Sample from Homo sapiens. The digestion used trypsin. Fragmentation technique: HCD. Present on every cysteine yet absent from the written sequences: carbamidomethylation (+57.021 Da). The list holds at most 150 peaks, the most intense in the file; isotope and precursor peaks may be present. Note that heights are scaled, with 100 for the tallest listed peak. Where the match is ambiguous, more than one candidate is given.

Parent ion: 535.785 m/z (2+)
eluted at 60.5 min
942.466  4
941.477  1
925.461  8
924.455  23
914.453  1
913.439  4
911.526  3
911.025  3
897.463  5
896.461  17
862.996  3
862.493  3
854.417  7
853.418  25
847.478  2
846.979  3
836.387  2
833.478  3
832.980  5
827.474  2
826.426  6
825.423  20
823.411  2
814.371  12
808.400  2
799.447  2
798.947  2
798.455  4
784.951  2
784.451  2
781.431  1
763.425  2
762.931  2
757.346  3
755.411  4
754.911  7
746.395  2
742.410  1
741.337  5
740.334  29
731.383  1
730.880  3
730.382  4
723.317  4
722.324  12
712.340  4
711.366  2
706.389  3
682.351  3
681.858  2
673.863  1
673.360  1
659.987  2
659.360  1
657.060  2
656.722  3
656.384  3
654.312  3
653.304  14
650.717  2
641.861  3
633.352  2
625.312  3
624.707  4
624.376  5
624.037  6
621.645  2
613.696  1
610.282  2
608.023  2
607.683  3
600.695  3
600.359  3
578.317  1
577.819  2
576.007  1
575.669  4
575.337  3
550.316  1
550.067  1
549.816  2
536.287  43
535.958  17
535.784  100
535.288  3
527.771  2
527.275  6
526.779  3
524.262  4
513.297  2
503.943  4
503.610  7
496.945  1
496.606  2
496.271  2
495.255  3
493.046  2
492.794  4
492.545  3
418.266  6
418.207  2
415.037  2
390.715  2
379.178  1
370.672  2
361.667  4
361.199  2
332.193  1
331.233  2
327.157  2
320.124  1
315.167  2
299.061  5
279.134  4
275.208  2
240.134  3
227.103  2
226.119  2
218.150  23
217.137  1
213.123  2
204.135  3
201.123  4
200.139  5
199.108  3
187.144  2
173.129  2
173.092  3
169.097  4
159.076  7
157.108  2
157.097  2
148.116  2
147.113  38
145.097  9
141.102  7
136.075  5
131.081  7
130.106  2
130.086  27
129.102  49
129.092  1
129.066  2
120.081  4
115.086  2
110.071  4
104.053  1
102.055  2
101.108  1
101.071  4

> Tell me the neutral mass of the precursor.
Multiplying (m/z − 1.00728) by 2 gives a neutral mass of 1069.555 Da.

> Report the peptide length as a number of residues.
9 amino acid residues.

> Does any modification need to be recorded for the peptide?
No reportable modification.

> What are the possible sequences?
  RGFYESLAK (prob. 0.99)

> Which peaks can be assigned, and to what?
| m/z | ion |
|---|---|
| 147.113 | y(1) |
| 218.150 | y(2) |
| 331.233 | y(3) |
| 418.266 | y(4) |
| 361.199 | b(3) |
| 524.262 | b(4) |
| 653.304 | b(5) |
| 327.157 | b(5)^2 |
| 740.334 | b(6) |
| 370.672 | b(6)^2 |
| 853.418 | b(7) |
| 924.455 | b(8) |
| 129.102 | y(1)-18 |
| 130.086 | y(1)-17 |
| 200.139 | y(2)-18 |
| 201.123 | y(2)-17 |
| 896.461 | y(8)-18 |
| 722.324 | b(6)-18 |
| 723.317 | b(6)-17 |
| 361.667 | b(6)-18^2 |
| 836.387 | b(7)-17 |
| 418.207 | b(7)-18^2 |
| 625.312 | a(5) |
| 712.340 | a(6) |
| 825.423 | a(7) |
| 526.779 | parent-18^2 |
| 527.275 | parent-17^2 |
| 535.784 | parent^2 |
| 101.108 | imm(K) |
| 102.055 | imm(E) |
| 120.081 | imm(F) |
| 136.075 | imm(Y) |
| 130.106 | y(1)-18 M+1 |
| 148.116 | y(1) M+1 |
| 536.287 | parent^2 M+1 |
| 654.312 | b(5) M+1 |
| 741.337 | b(6) M+1 |
| 826.426 | a(7) M+1 |
| 854.417 | b(7) M+1 |
| 897.463 | y(8)-18 M+1 |
| 925.461 | b(8) M+1 |
Further peaks fit a co-eluting peptide: SAVGFDYQGK/2 at m/z 536.26, with b(2) 159.076, y(2) 204.135, b(4) 315.167, y(3) 332.193, y(4) 495.255, y(5) 610.282, y(6) 757.346, y(7) 814.371, y(8) 913.439